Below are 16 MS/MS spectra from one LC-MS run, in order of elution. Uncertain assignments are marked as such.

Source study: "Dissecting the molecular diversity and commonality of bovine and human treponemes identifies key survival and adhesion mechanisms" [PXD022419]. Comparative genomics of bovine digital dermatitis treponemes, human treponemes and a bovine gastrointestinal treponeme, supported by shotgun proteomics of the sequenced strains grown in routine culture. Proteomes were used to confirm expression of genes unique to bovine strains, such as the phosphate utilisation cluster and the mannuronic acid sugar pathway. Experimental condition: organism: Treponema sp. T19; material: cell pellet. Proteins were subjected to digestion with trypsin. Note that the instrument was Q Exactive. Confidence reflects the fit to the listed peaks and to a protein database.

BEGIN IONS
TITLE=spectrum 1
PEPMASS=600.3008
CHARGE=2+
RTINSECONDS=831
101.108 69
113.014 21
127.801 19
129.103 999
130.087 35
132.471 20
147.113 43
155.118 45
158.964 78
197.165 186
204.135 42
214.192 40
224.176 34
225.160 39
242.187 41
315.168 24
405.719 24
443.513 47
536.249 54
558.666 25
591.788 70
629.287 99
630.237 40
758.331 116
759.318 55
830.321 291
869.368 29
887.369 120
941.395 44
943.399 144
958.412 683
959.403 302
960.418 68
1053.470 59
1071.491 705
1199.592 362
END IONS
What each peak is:
y1	147.11
y2	204.14
y7	758.33
y8	887.37
y9	958.41
y10	1071.49
y10(2+)	536.25
b2	242.19
b10	1053.47
y1-H2O	129.10
y1-NH3	130.09
y3-NH3	315.17
y8-H2O	869.37
y9-NH3	941.40
b2-H2O	224.18
b2-NH3	225.16
a1	101.11
a2	214.19
parent-NH3(2+)	591.79
parent	1199.59
Peptide call: KLAEESSTQGK and a sodium ion in place of a proton (+21.982 Da), position not fixed by the fragments (prob. 90%)

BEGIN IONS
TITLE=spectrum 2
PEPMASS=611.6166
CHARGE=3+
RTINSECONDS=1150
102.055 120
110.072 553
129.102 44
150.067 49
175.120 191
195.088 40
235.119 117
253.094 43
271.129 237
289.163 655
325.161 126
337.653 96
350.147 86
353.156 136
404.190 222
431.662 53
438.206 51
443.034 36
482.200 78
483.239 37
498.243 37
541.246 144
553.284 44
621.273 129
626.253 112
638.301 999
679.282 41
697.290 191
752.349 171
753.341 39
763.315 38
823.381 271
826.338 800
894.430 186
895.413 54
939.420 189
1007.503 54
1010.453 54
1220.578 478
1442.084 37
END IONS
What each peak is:
y1	175.12
y2	289.16
y3	404.19
y4	541.25
y4(2+)	271.13
y5	638.30
y6	752.35
y7	823.38
y9	1007.50
b4	353.16
b7	626.25
b8	697.29
b9	826.34
b10	939.42
b11	1010.45
y5-NH3	621.27
b8-H2O	679.28
a4	325.16
internal HG	195.09
internal PH	235.12
internal HD	253.09
internal PHD	350.15
immonium E	102.06
immonium H	110.07
Peptide call: GSAHGTDAELAANPHDNR (prob. 75%)

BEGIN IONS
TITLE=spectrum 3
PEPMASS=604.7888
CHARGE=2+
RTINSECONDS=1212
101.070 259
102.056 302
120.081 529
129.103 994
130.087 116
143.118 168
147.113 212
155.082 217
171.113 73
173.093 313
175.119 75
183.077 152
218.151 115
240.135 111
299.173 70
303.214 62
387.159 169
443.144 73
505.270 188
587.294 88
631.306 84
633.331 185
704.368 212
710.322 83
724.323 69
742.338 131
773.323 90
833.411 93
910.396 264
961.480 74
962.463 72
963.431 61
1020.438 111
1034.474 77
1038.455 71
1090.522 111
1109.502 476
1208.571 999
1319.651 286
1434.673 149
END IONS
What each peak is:
y1	147.11
y2	218.15
y6	710.32
y8	910.40
y9	1038.46
y10	1109.50
b2	171.11
b3	299.17
b7	773.32
b7(2+)	387.16
y1-H2O	129.10
y1-NH3	130.09
y9-H2O	1020.44
a2	143.12
parent	1208.57
immonium Q	101.07
immonium E	102.06
immonium F	120.08
Peptide call: VAQAEHDAFAK with a sodium ion in place of a proton (+21.982 Da); the site is not settled (prob. 90%)

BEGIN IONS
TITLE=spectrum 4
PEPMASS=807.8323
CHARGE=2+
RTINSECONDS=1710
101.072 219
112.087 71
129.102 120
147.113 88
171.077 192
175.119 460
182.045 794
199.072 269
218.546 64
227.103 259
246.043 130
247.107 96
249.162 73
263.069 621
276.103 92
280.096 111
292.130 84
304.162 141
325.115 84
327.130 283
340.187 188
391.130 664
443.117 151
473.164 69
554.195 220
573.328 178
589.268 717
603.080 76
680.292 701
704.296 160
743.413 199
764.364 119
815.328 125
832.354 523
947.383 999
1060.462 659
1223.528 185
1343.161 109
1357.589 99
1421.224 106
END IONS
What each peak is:
y1	175.12
y2	304.16
y5	589.27
y6	704.30
y7	832.35
y8	947.38
y9	1060.46
y10	1223.53
b2	263.07
b3	391.13
b4	554.20
y7-NH3	815.33
b2-CH4SO	199.07
b3-CH4SO	327.13
internal M[Oxidation]Q	276.10
internal QY	292.13
internal DQDN	473.16
immonium Q	101.07
immonium R-NH3	112.09
Peptide call: DM[Oxidation]QYIDQDNGNER picked at isotope +1 (prob. 99%)
Mods: oxidation on M2
Chemical formula: C63H96N20O28S

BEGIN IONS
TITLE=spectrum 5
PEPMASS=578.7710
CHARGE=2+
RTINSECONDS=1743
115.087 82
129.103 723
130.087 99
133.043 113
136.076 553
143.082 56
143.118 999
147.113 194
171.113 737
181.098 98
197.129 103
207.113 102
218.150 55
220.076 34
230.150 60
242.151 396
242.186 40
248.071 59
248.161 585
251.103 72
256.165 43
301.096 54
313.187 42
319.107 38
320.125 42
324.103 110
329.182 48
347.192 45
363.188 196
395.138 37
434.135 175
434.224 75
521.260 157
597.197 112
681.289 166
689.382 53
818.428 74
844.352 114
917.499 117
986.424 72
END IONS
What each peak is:
y1	147.11
y2	248.16
y3	363.19
y4	434.22
y5	521.26
y6	681.29
y7	844.35
y9	986.42
b2	171.11
b3	242.15
b4	313.19
y1-H2O	129.10
y1-NH3	130.09
y2-H2O	230.15
a2	143.12
internal AA-CO	115.09
internal AA	143.08
internal C[Carbamidomethyl]S-CO	220.08
internal C[Carbamidomethyl]S	248.07
internal LAA	256.17
internal C[Carbamidomethyl]SA-H2O	301.10
internal C[Carbamidomethyl]SA	319.11
internal YC[Carbamidomethyl]	324.10
internal AYC[Carbamidomethyl]	395.14
internal C[Carbamidomethyl]SAN[Deamidated]	434.14
immonium C(cam)	133.04
immonium Y	136.08
Peptide call: GLAAYC[Carbamidomethyl]SAN[Deamidated]TK (prob. 99%)
Mods: carbamidomethylation on C6 and deamidation on N9
Chemical formula: C48H77N13O18S

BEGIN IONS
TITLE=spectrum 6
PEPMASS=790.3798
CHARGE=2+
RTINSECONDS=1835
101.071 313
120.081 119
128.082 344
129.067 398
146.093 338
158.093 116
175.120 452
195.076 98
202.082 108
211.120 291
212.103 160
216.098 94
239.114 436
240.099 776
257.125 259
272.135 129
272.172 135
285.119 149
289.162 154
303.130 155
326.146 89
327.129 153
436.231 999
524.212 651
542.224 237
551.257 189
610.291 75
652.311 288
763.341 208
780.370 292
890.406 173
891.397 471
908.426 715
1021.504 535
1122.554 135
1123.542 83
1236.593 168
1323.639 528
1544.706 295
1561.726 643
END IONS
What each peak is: nothing assigned
Peptide call: no reliable match

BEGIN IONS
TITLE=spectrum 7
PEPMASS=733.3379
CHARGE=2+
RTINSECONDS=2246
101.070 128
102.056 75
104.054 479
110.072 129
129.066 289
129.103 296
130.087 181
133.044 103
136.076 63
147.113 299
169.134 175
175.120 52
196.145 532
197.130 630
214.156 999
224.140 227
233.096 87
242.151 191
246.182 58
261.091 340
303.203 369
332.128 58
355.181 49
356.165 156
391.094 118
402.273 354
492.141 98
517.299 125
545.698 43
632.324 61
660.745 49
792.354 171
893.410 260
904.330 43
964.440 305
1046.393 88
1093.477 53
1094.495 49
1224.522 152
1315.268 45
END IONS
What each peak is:
y1	147.11
y2	246.18
y3	303.20
y4	402.27
y5	517.30
y6	632.32
y7	792.35
y8	893.41
y9	964.44
y10	1093.48
y11	1224.52
b2	242.15
y1-H2O	129.10
y1-NH3	130.09
b2-H2O	224.14
b3-H2O	355.18
b3-NH3	356.17
b9-H2O	1046.39
a1	101.07
a2	214.16
internal ME-CO	233.10
internal ME	261.09
internal MEA	332.13
internal C[Carbamidomethyl]N[Deamidated]D	391.09
internal TC[Carbamidomethyl]N[Deamidated]D	492.14
immonium E	102.06
immonium M	104.05
immonium C(cam)	133.04
Peptide call: QIMEATC[Carbamidomethyl]N[Deamidated]DVGVK (prob. 99%)
Mods: carbamidomethylation on C7 and deamidation on N8
Chemical formula: C59H100N16O23S2

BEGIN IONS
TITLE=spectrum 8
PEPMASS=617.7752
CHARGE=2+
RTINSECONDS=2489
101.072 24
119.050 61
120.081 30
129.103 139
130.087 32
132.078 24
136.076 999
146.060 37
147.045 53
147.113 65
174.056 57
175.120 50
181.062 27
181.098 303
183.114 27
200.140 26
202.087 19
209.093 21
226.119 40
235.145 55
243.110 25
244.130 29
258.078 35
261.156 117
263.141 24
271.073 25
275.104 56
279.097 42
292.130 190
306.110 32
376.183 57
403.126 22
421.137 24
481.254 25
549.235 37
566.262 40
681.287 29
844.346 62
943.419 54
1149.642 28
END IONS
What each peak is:
y1	147.11
y2	261.16
y3	376.18
y4	566.26
y5	681.29
y6	844.35
y7	943.42
b2	292.13
y1-H2O	129.10
y1-NH3	130.09
y2-NH3	244.13
y4-NH3	549.24
b2-NH3	275.10
internal VY-CO	235.15
internal VY	263.14
internal YD	279.10
internal DW[Trp->Kynurenin]	306.11
internal DW[Trp->Kynurenin]D	421.14
immonium Q	101.07
immonium Y	136.08
Peptide call: YQVYDW[Trp->Kynurenin]DNK (prob. 90%)
Mods: oxidation to kynurenine on W6
Chemical formula: C56H75N13O19

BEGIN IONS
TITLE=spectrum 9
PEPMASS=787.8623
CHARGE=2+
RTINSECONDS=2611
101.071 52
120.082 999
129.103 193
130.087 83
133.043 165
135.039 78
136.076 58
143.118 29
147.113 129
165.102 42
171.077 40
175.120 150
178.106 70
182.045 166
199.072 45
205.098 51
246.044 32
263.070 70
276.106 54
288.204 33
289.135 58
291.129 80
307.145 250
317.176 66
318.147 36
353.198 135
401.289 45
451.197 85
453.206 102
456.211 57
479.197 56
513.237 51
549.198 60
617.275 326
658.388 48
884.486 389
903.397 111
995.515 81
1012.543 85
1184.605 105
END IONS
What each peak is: nothing assigned
Peptide call: no peptide assigned

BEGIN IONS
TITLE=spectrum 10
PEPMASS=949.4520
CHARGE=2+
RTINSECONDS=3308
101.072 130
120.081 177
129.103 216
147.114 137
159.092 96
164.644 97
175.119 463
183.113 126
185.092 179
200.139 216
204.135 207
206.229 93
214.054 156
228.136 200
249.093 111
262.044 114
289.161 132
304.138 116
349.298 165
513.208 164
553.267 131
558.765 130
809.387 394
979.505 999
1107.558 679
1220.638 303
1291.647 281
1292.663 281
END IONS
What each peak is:
y1	175.12
y2	289.16
y4	553.27
y6	809.39
y8	979.51
y9	1107.56
y10	1220.64
b2	249.09
b2-CH4SO	185.09
immonium Q	101.07
immonium W	159.09
Peptide call: TM[Oxidation]N[Deamidated]GWALQGIQQTYNR (prob. 90%)
Mods: oxidation on M2 and deamidation on N3
Chemical formula: C81H124N24O27S

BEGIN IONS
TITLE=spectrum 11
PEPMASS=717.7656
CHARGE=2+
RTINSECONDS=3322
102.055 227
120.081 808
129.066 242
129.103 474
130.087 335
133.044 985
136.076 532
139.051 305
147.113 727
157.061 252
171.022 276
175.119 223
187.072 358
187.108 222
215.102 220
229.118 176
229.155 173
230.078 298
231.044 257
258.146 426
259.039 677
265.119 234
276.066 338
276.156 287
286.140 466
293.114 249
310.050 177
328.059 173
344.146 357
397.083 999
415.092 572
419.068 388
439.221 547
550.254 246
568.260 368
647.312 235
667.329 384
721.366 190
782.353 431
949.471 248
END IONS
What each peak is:
y1	147.11
y2	276.16
y3	439.22
y4	568.26
y5	667.33
y6	782.35
b2	259.04
b3	419.07
y1-H2O	129.10
y1-NH3	130.09
y2-H2O	258.15
y4-H2O	550.25
a2	231.04
internal DV-CO	187.11
internal DV	215.10
internal VE	229.12
internal EY-CO	265.12
internal DC[Carbamidomethyl]	276.07
internal EY	293.11
internal DVE	344.15
immonium E	102.06
immonium F	120.08
immonium C(cam)	133.04
immonium Y	136.08
Peptide call: C[Pyro-carbamidomethyl]DC[Carbamidomethyl]SFDVEYEK (prob. 75%)

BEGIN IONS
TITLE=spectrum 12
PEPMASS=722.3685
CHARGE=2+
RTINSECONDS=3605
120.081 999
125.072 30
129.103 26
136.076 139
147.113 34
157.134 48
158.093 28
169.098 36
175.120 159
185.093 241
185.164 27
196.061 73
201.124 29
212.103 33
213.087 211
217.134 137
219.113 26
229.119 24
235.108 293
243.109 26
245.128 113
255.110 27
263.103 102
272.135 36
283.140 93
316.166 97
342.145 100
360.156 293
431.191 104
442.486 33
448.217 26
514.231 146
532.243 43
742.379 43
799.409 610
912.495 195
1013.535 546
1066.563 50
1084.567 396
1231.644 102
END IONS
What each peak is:
y1	175.12
y2	272.14
y7	742.38
y8	799.41
y9	912.50
y10	1013.54
y11	1084.57
y12	1231.64
b2	213.09
b3	360.16
b4	431.19
b5	532.24
y1-NH3	158.09
y2-NH3	255.11
y11-H2O	1066.56
b3-H2O	342.15
b5-H2O	514.23
a2	185.09
internal SL	201.12
internal PF-CO	217.13
internal FA	219.11
internal PF	245.13
internal PFA	316.17
immonium F	120.08
Peptide call: DPFATIGNGVSLN[Ammonia-loss]R (prob. 65%) or DPFATIGN[Ammonia-loss]GVSLNR (prob. 5%)
Same sequence; the site is what is uncertain.

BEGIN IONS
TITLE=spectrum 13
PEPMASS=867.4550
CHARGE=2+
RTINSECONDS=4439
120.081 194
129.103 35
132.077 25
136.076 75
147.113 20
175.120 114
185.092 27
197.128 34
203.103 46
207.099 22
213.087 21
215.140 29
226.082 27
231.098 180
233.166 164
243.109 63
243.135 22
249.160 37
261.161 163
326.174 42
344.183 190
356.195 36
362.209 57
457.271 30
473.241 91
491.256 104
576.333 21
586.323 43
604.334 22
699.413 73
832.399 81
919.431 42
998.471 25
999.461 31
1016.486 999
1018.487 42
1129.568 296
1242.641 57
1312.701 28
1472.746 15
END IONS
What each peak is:
y1	175.12
y7	832.40
y8	919.43
y9	1016.49
y10	1129.57
y11	1242.64
y13	1472.75
b2	261.16
b3	362.21
b4	491.26
b5	604.33
y9-H2O	998.47
y9-NH3	999.46
b4-H2O	473.24
b5-H2O	586.32
b6-H2O	699.41
a2	233.17
internal PS	185.09
internal IT-H2O	197.13
internal TE-CO	203.10
internal TE-H2O	213.09
internal IT	215.14
internal TE	231.10
internal EI	243.14
internal ITE-H2O	326.17
internal ITE	344.18
immonium F	120.08
Peptide call: FITEILPSPTGC[Carbamidomethyl]LER picked at isotope +1 (prob. 99%)
Mods: carbamidomethylation on C12
Chemical formula: C77H125N19O24S

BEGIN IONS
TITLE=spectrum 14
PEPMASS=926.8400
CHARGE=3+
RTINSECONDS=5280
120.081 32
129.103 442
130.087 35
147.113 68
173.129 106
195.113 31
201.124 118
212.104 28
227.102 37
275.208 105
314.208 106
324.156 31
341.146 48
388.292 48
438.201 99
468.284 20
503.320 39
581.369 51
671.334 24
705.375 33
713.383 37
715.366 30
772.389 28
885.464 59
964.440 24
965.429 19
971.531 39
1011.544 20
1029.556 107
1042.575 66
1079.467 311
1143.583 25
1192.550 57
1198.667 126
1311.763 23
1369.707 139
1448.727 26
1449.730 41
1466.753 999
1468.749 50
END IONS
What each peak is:
y1	147.11
y9	1011.54
y13	1466.75
b2	201.12
b9	971.53
b11	1198.67
b12	1311.76
y1-H2O	129.10
y1-NH3	130.09
y13-H2O	1448.73
y13-NH3	1449.73
a2	173.13
internal ILS	314.21
Peptide call: ISTADIKIENILSPDRVVSLDYSTK picked at isotope +1 (prob. 85%)
Mods: none
Chemical formula: C122H205N31O42

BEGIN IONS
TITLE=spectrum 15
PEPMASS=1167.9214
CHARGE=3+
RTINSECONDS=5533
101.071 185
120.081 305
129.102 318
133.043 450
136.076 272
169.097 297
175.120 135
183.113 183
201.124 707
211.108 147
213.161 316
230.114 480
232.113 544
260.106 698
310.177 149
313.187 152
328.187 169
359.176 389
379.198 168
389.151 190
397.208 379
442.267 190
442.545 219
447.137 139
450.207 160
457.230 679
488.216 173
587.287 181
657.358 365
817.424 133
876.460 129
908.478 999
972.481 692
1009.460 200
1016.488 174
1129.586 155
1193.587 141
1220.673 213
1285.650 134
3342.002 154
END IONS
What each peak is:
y8	972.48
b3	328.19
b4	488.22
b5	587.29
y1-H2O	129.10
y11-CH4SO	1220.67
b2-H2O	211.11
b3-H2O	310.18
a2	201.12
internal PSK	313.19
internal VVC[Carbamidomethyl]	359.18
internal VITQ	442.27
internal SEDD	447.14
immonium Q	101.07
immonium F	120.08
immonium C(cam)	133.04
immonium Y	136.08
Peptide call: EVVC[Carbamidomethyl]VITQVLVSEDDPAFTNPSKPIGM[Oxidation]FYTK picked at isotope +1 (prob. 60%)

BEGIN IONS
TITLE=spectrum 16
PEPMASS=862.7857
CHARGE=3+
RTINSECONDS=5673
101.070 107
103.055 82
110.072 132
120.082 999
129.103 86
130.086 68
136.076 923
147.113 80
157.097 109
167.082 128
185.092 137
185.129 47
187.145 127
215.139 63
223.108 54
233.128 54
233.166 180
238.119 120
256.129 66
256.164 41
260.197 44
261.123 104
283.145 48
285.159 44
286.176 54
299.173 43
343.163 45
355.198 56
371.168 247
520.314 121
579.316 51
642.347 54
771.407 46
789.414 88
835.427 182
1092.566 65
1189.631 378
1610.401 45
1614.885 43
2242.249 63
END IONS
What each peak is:
y1	147.11
y4	579.32
y7	835.43
y10	1092.57
y11	1189.63
b8	789.41
y1-H2O	129.10
y1-NH3	130.09
b8-H2O	771.41
a2	233.17
internal PS-CO	157.10
internal PS-H2O	167.08
internal PS	185.09
internal LA	185.13
internal TL-CO	187.15
internal TL	215.14
internal YP-CO	233.13
internal PSA-H2O	238.12
internal PSA	256.13
internal LAA	256.16
internal YP	261.12
internal AVN	285.16
internal TLA	286.18
internal LGQ	299.17
internal PSAV	355.20
immonium Q	101.07
immonium F	120.08
immonium Y	136.08
Peptide call: FIGDTLAALGQFYPSAVNAAW[Trp->Kynurenin]LEK (prob. 35%)